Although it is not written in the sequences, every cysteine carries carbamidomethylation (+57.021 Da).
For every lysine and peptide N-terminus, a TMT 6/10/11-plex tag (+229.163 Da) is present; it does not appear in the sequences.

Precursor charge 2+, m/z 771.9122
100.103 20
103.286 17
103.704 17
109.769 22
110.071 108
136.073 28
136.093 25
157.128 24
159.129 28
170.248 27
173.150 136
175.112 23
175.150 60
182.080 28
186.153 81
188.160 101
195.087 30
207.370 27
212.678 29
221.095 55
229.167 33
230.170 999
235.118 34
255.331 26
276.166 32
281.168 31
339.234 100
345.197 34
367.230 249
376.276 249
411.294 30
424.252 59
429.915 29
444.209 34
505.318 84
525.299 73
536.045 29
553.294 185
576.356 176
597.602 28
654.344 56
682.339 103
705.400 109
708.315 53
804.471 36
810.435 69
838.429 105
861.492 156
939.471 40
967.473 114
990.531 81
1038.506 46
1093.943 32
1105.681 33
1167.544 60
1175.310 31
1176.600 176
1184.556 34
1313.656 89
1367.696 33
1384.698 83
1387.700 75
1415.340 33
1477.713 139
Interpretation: HGEEGVEAEK [confident, 99%]
Elemental formula: C60[13C]8H109N15[15N]2O23
Theoretical neutral mass: 1541.8091 Da
Intensity explained: 66%
Bonds covered: 9 of 9
Taxon: Homo sapiens
Precursor neutral mass: 1541.810 Da
Order not shown by the fragments: none
What each peak is: 230.170: cleaved tag; 376.276: y1; 367.230: b1; 553.294: b3; 1176.600: y9; 576.356: y3; 861.492: y6; 967.473: b7; 705.400: y4; 110.071: immonium H; 838.429: b6; 682.339: b4; 339.234: a1; 505.318: y2; 990.531: y7; 525.299: a3; 810.435: a6; 1167.544: b9; 424.252: b2; 654.344: a4; 1038.506: b8; 939.471: a7; 804.471: y5

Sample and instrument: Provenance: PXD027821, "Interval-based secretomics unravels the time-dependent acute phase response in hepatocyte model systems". The sample was sourced from Homo sapiens. The study measures time-resolved protein secretion of the hepatocyte cell lines HepG2 and HepaRG after acute-phase stimulation with IL1b or IL6, using short serum-free collection windows over several days. It also tests ADAM and matrix metalloprotease inhibitors, such as TAPI-0, for their effect on cell surface shedding. Samples were multiplexed with TMT labels. Sample conditions: material: secretome (cell culture supernatant). The peptides result from digestion with trypsin. The data come from Q Exactive.